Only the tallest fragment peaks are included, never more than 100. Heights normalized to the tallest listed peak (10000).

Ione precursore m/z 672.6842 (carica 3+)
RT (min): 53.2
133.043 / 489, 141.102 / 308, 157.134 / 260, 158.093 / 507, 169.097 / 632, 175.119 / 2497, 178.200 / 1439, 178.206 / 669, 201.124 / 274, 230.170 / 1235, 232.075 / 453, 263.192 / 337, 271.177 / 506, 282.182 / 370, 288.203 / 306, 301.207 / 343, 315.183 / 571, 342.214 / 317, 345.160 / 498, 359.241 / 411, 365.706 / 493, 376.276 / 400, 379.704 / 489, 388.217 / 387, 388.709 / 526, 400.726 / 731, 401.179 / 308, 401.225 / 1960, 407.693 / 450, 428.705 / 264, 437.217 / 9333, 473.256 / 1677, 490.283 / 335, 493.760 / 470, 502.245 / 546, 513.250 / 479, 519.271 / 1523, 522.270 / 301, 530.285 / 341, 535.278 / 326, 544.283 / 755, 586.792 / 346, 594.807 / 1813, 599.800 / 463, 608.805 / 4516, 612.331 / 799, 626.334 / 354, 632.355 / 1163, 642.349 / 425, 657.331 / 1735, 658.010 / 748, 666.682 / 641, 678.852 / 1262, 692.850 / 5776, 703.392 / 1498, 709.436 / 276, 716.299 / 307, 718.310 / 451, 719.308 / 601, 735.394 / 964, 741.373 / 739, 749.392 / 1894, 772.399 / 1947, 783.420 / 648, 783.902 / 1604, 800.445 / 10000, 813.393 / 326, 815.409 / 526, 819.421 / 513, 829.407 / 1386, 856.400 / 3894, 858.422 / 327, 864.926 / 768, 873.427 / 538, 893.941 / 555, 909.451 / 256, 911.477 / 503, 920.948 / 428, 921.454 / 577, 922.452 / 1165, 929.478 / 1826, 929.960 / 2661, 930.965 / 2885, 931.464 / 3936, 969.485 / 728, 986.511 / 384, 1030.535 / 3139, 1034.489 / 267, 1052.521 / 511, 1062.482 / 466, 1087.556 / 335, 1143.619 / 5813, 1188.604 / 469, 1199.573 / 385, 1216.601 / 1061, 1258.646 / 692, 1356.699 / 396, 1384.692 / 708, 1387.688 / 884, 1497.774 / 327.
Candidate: [+229.1629]-AGDREDITEPAIC[+57.0215]ALR
Conf.: high
Modified residues: a TMT 6/10/11-plex tag on the N-terminus and carbamidomethylation on C13
Calculated monoisotopic mass: 2015.0309 Da
Protein's organism: Mus musculus
Measured neutral mass: 2015.031 Da
Order not shown by the fragments: G2-D3
Marked peaks:
- immonium C(cam), 133.043
- int PA-CO, 141.102
- y1-NH3, 158.093
- int PA, 169.097
- y1, 175.119
- whole tag, 230.170
- int C[+57.0215]A, 232.075
- y2-NH3, 271.177
- int PAI, 282.182
- y2, 288.203
- b1, 301.207
- b4++, 315.183
- y3-NH3, 342.214
- int AIC[+57.0215], 345.160
- y3, 359.241
- b5++, 379.704
- y7++, 400.726
- int DRE, 401.179
- b6-NH3++, 428.705
- b6++, 437.217
- b3, 473.256
- b7++, 493.760
- y4-NH3, 502.245
- int PAIC[+57.0215]A, 513.250
- y4, 519.271
- b8-H2O++, 535.278
- b8++, 544.283
- b9-H2O++, 599.800
- b9++, 608.805
- b4-NH3, 612.331
- int PAIC[+57.0215]AL, 626.334
- y5, 632.355
- b10++, 657.331
- parent-H2O+++, 666.682
- b11++, 692.850
- y6, 703.392
- b5-NH3, 741.373
- b12++, 749.392
- y13++, 772.399
- y7-NH3, 783.420
- y7, 800.445
- b13++, 829.407
- b6-NH3, 856.400
- y15++, 858.422
- b14++, 864.926
- b6, 873.427
- y8-H2O, 911.477
- b7-NH3, 969.485
- b7, 986.511
- y9, 1030.535
- b8, 1087.556
- y10, 1143.619
- a9, 1188.604
- b9-NH3, 1199.573
- b9, 1216.601
- y11, 1258.646
- a11, 1356.699
- b11, 1384.692
- y12, 1387.688
- b12, 1497.774

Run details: organism=Mus musculus. Protease: trypsin. Fragmentation was carried out by HCD, with Orbitrap Fusion Lumos as the instrument.